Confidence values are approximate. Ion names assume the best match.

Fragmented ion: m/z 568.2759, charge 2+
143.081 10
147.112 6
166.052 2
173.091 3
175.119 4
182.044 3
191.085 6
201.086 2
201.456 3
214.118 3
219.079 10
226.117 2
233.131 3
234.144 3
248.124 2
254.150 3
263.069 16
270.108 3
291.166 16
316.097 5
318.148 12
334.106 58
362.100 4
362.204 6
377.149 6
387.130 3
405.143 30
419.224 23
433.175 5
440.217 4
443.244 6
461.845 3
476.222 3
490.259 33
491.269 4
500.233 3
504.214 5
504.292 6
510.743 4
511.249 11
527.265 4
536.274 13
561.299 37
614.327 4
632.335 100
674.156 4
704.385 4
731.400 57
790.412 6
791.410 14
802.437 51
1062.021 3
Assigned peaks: {"y(1) +K": 147.112, "y(2) +S": 234.144, "y(3) +G": 291.166, "y(4) +A": 362.204, "y(5) +G": 419.224, "y(6) +A": 490.259, "y(7) +A": 561.299, "y(8) +A": 632.335, "y(9) +V": 731.400, "y(10) +A": 802.437, "b(3) +ADM[+15.9949]": 334.106, "b(4) +A": 405.143, "b(5) +V": 504.214, "y(8)-H2O": 614.327, "b(3)-CH4SO": 270.108, "b(3)-H2O": 316.097, "b(4)-H2O": 387.130, "b(6)-CH4SO": 511.249, "a(4)": 377.149, "prec-CH4SO 2+": 536.274, "internal AA": 143.081, "internal M[+15.9949]A-CO": 191.085, "internal AAA": 214.118, "internal M[+15.9949]A": 219.079, "internal DM[+15.9949]": 263.069, "internal M[+15.9949]AV": 318.148, "internal DM[+15.9949]AV": 433.175}
Proposed peptide: ADM[+15.9949]AVAAAGAGSK
Est. probability: 0.99
Modifications: oxidation on M3 | Molecular formula: C45H78N14O18S | Backbone bonds with an ion: 10 of 12 | Source protein: Polyhydroxyalkanoic acid system protein (Bd3312, Q6MI58) | Taxon: Bdellovibrio bacteriovorus

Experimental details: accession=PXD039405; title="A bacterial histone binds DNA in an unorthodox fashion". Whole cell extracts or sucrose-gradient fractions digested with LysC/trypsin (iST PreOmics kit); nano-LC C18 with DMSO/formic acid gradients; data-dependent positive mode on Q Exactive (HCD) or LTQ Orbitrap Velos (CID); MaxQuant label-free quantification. Recorded for this sample: organism: Bdellovibrio bacteriovorus; material: cells; extract: whole cell extract; method: Q Exactive, HCD, 120 min gradient. The digest was prepared with trypsin. The fragments were produced by HCD.